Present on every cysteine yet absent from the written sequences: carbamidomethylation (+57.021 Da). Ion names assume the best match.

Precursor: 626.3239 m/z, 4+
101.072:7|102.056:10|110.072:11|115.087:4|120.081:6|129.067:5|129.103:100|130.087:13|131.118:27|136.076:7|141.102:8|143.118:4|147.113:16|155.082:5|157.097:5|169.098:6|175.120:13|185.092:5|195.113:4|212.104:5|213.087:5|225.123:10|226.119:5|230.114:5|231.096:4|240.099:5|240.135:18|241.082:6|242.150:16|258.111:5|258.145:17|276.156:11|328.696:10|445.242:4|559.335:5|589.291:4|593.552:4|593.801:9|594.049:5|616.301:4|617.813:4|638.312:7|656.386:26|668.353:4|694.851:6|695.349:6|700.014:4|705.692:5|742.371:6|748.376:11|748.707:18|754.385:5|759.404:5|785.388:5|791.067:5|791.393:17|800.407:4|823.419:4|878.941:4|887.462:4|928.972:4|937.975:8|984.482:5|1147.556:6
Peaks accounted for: y1 +K at 147.11 | y2 +E at 276.16 | y7²⁺ at 445.24 | y9 +EE at 1147.56 | y10²⁺ +Q at 638.31 | y11²⁺ +I at 694.85 | y13²⁺ +EK at 823.42 | y14²⁺ +Q at 887.46 | y15²⁺ +T at 937.98 | y16³⁺ +K at 668.35 | y18³⁺ +EE at 754.39 | b2 +LQ at 242.15 | y1-H2O at 129.10 | y1-NH3 at 130.09 | y2-H2O at 258.15 | y14-NH3²⁺ at 878.94 | y15-H2O²⁺ at 928.97 | b2-NH3 at 225.12 | immonium Q at 101.07 | immonium E at 102.06 | y11²⁺ isotope at 695.35
Best match: LQEEKTQEKIQEEERKAEEK (confidence 99%)
Formula: C104H176N30O41; Mass error: +2.2 ppm; Matched intensity: 44%; Backbone bonds with an ion: 11 of 19; Protein match: Intersectin-2 (ITSN2, Q9NZM3); Protein's organism: Homo sapiens; Stretches of unproven order: L1-Q2, E8-K9, E14-E18

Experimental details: Species sampled: Homo sapiens. Protease used: trypsin. Method used for fragmentation: HCD.